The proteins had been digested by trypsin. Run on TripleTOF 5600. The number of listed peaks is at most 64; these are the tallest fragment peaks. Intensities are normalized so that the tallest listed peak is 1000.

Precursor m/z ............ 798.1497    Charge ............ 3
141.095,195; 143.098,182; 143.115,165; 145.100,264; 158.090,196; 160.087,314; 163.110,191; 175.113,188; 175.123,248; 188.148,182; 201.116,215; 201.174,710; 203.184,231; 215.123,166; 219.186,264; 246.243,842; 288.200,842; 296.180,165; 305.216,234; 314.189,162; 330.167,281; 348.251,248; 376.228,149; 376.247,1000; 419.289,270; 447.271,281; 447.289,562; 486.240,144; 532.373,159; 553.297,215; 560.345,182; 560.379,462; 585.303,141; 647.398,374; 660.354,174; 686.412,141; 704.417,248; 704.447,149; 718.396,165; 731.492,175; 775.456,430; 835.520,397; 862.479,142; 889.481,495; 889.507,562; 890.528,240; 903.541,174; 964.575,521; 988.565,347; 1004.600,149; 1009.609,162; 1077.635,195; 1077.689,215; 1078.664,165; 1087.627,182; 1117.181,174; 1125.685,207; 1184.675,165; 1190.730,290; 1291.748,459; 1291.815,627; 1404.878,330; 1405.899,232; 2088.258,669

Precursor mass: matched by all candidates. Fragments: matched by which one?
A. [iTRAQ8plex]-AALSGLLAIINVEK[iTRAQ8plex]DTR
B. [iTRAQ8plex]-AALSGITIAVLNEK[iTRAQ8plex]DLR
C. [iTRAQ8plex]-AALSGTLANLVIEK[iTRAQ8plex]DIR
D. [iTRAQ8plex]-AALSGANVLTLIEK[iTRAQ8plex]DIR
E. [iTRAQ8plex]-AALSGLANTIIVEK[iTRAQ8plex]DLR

D.

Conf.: 99%
Fragment ions: y2 +IR = 288.200, y4 +K[iTRAQ8plex]D = 835.520, y5 +E = 964.575, y6 +I = 1077.635, y7 +L = 1190.730, y9 +LT = 1404.878, b1 +[iTRAQ8plex]-A = 376.247, b2 +A = 447.289, b3 +L = 560.379, b4 +S = 647.398, b5 +G = 704.417, b6 +A = 775.456, b7 +N = 889.507, b8 +V = 988.565, y1-NH3 = 158.090, b5-H2O = 686.412, b10-H2O = 1184.675, a1 = 348.251, a2 = 419.289, a3 = 532.373